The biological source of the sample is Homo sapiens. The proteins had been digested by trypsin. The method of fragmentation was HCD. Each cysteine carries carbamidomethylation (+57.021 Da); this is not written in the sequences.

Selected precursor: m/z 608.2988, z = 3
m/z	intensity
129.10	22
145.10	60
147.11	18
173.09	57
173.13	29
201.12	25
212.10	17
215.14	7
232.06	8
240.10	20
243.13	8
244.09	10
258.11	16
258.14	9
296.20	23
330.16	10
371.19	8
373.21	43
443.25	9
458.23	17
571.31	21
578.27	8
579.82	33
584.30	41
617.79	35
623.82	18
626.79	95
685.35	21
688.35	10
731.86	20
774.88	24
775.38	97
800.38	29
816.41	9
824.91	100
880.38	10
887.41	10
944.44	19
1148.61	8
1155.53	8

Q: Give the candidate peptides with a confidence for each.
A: ISLEQPPNGSDTPNPEK, 99%

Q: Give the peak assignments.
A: 129.10 -> y1-H2O, 147.11 -> y1, 173.13 -> a2, 201.12 -> b2, 212.10 -> internal-PN, 215.14 -> internal-LE-CO, 240.10 -> internal-EQ-H2O, 243.13 -> internal-LE, 258.11 -> internal-EQ, 258.14 -> y2-H2O, 296.20 -> b3-H2O, 330.16 -> internal-SLE, 371.19 -> internal-LEQ, 373.21 -> y3, 443.25 -> b4, 458.23 -> internal-SLEQ, 571.31 -> b5, 578.27 -> y11++, 584.30 -> y5, 617.79 -> y12-H2O++, 626.79 -> y12++, 685.35 -> y6, 800.38 -> y7, 887.41 -> y8, 1155.53 -> y11

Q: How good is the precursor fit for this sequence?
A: +0.1 ppm, based on a calculated m/z of 608.2988.

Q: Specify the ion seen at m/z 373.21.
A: The peak at m/z 373.21 is assigned to y3, which represents the last 3 residues (PEK), charge 1+.

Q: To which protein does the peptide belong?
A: Probable ATP-dependent RNA helicase DDX20 (DDX20, Q9UHI6), residues 694 to 710.

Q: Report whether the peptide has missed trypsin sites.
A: No.